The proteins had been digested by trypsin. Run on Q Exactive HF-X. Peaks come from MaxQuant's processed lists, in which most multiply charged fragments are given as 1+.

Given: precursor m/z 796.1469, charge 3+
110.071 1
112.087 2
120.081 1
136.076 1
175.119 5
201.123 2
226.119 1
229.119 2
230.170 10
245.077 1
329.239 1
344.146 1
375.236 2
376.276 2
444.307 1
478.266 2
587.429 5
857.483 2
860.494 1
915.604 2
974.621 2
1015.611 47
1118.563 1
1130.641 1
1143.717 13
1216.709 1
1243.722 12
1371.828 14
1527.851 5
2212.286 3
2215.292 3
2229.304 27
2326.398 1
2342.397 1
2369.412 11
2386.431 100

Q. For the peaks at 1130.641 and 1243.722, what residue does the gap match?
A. With a residue mass of 113.084, leucine or isoleucine (L/I) matches the gap of 113.081.

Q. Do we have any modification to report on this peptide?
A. Yes - a TMT 6/10/11-plex tag on the N-terminus, a TMT 6/10/11-plex tag on K1 and a TMT 6/10/11-plex tag on K11.

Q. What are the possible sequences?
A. [TMT6plex]-K[TMT6plex]VTQLDLDGPK[TMT6plex]ELSR (0.99)

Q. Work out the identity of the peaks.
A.
- 112.09: R-NH3 immonium
- 175.12: y1
- 230.17: intact tag
- 344.15: int DLD
- 375.24: y3
- 587.43: b1
- 915.60: b4
- 1015.61: y7
- 1130.64: y8
- 1143.72: b6
- 1243.72: y9
- 1371.83: b8
- 2386.43: prec

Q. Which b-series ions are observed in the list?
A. b1, b4, b6 and b8.

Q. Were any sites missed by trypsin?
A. Yes; the enzyme missed 2, after K1 and K11.

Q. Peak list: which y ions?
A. y1, y3, y7, y8 and y9.

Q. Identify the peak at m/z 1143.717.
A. m/z 1143.717, ion b6, the first 6 residues (KVTQLD), charge 1+.